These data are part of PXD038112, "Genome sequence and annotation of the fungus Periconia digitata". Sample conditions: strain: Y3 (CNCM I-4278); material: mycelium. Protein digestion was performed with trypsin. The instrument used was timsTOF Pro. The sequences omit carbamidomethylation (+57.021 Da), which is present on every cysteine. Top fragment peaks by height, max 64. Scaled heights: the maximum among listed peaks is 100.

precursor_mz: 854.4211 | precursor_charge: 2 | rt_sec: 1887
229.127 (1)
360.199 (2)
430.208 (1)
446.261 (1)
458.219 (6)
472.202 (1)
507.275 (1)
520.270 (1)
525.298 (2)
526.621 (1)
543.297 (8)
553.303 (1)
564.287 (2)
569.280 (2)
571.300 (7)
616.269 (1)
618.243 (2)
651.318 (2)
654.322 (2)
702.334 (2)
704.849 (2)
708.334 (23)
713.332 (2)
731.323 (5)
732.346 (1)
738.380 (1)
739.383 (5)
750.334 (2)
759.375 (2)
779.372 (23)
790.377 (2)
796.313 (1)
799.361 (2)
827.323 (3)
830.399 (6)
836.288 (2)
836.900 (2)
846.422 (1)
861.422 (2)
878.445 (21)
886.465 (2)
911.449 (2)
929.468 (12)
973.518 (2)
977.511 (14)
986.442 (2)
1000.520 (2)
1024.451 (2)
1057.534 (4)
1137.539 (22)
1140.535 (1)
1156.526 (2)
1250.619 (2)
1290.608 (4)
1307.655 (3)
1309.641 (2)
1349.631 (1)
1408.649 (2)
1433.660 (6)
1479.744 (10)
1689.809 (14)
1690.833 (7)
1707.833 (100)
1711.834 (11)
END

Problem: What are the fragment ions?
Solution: 360.199 [y3+] | 430.208 [GICV internal] | 458.219 [b5+] | 507.275 [y4+] | 553.303 [b6-H2O+] | 564.287 [y5+] | 569.280 [y11++] | 571.300 [b6+] | 651.318 [y6+] | 654.322 [y13++] | 704.849 [y14++] | 708.334 [y7+] | 713.332 [b7-H2O+] | 731.323 [b7+] | 779.372 [y8+] | 830.399 [b8+] | 861.422 [y9-NH3+] | 878.445 [y9+] | 911.449 [b9-H2O+] | 929.468 [b9+] | 977.511 [y10+] | 1000.520 [b10+] | 1057.534 [b11+] | 1137.539 [y11+] | 1250.619 [y12+] | 1290.608 [y13-NH3+] | 1307.655 [y13+] | 1479.744 [y15+] | 1707.833 [p+]

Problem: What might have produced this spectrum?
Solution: LDATGICVVAGSGFGQR
Chance of being right: 99%

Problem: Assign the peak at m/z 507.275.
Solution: Ion: y4+. m/z: 507.275. Corresponds to the last 4 residues (FGQR), charge 1+.

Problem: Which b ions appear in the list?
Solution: b5, b6, b7, b8, b9, b10 and b11.